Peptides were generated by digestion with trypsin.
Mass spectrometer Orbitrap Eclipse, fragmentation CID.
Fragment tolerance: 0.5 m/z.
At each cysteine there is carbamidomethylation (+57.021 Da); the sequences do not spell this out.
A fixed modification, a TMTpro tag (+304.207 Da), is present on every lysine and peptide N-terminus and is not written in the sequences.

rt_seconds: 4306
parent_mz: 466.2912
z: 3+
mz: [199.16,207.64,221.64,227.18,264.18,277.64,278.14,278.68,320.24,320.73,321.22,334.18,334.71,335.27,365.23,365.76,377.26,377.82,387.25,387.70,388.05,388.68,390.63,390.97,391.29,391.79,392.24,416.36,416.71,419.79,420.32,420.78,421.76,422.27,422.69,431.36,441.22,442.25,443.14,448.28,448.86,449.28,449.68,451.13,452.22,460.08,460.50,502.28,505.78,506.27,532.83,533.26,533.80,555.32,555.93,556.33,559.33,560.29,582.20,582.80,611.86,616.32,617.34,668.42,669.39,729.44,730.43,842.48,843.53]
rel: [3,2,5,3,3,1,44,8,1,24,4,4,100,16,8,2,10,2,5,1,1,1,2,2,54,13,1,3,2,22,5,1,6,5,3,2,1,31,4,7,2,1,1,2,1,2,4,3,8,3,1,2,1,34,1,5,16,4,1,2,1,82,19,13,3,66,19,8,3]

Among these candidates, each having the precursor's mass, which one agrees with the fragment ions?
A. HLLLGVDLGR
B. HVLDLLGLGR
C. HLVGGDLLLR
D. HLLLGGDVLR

HLLLGGDVLR, option D. Matched b and y ions stand at 16 for A, 3 for B, 7 for C and 19 for D.

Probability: 99%
Ions assigned: b1++ 221.64, b2++ 278.14, b3++ 334.71, y7++ 365.23, y3 387.25, b4++ 391.29, b5++ 419.79, y8++ 421.76, b1 442.25, b1 iso1 443.14, b6++ 448.28, y4 502.28, b7++ 505.78, b2 or b8++ 555.32, y5 559.33, y5 iso1 560.29, y6 616.32, y6 iso1 617.34, b3 668.42, b3 iso1 669.39, y7 729.44, y7 iso1 730.43, y8 842.48, y8 iso1 843.53